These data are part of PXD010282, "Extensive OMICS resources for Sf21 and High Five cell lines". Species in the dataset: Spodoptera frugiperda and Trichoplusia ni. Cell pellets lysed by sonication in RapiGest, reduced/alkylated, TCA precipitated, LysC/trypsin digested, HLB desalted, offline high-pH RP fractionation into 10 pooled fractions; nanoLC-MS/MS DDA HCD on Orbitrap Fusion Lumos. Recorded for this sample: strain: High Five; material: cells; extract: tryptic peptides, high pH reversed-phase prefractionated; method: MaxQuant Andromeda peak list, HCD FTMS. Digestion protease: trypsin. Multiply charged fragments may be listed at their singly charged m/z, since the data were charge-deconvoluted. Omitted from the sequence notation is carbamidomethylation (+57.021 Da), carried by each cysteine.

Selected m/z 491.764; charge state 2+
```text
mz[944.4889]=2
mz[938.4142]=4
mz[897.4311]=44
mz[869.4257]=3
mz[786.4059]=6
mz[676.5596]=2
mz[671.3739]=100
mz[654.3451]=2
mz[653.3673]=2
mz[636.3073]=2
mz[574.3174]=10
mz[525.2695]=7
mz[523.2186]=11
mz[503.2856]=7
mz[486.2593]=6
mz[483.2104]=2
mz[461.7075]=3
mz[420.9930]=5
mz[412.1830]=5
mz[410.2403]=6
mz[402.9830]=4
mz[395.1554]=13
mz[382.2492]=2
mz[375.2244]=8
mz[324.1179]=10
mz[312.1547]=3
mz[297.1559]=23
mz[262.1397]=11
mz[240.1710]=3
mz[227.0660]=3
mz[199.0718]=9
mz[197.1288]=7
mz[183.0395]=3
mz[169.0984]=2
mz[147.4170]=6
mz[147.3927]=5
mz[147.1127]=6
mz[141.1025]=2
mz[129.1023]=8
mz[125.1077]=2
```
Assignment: LT(-18.01)DPAQIDK
How sure: 0.85
Modified residues: dehydration on T2
Formula: C43H71N11O15
Calculated monoisotopic mass: 981.5131 Da
Explained intensity: 65%
Backbone bonds with an ion: 8 of 8
Order taken from the database: none
Matched peaks: 129.1023: y1-H2O+ | 141.1025: internal PA-CO | 147.1127: y1+ | 169.0984: internal PA | 197.1288: b2+ | 199.0718: internal T(-18.01)D | 262.1397: y2+ | 297.1559: internal PAQ | 312.1547: b3+ | 375.2244: y3+ | 410.2403: internal PAQI | 412.1830: internal DPAQ | 486.2593: y4-NH3+ | 503.2856: y4+ | 525.2695: internal PAQID | 574.3174: y5+ | 653.3673: y6-H2O+ | 654.3451: y6-NH3+ | 671.3739: y6+ | 786.4059: y7+ | 869.4257: y8+